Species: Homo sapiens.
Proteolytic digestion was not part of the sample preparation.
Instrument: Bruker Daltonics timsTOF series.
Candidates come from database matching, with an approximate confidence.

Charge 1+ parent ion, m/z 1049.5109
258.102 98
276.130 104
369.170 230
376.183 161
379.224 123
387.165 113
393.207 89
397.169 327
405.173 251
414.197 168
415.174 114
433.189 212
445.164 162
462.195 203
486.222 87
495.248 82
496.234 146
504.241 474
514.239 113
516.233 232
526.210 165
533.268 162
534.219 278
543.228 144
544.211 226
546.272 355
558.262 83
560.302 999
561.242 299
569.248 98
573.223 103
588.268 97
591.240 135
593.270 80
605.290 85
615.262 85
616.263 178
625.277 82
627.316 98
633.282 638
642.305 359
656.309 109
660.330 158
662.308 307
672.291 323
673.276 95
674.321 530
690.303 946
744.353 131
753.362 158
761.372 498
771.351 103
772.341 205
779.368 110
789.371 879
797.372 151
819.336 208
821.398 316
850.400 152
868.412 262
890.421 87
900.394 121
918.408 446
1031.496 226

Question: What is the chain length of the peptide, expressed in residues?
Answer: It contains 9 residues.

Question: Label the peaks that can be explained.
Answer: 258.102 int(QE); 276.130 int(FQ); 376.183 b3; 387.165 int(EFQ-H2O); 405.173 int(EFQ); 414.197 int(QEGV); 415.174 int(EGVE); 462.195 int(FQEG); 504.241 b4; 534.219 int(EFQE); 546.272 y5; 605.290 a5; 633.282 b5; 662.308 a6; 672.291 b6-H2O; 673.276 b6-NH3; 690.303 b6; 761.372 a7; 772.341 b7-NH3; 789.371 b7; 821.398 y7; 890.421 a8; 900.394 b8-H2O; 918.408 b8; 1031.496 p-H2O

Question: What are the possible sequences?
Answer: VEFQEGVEL [0.99]

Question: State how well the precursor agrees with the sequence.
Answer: The m/z calculates to 1049.5150, so the error is -3.9 ppm.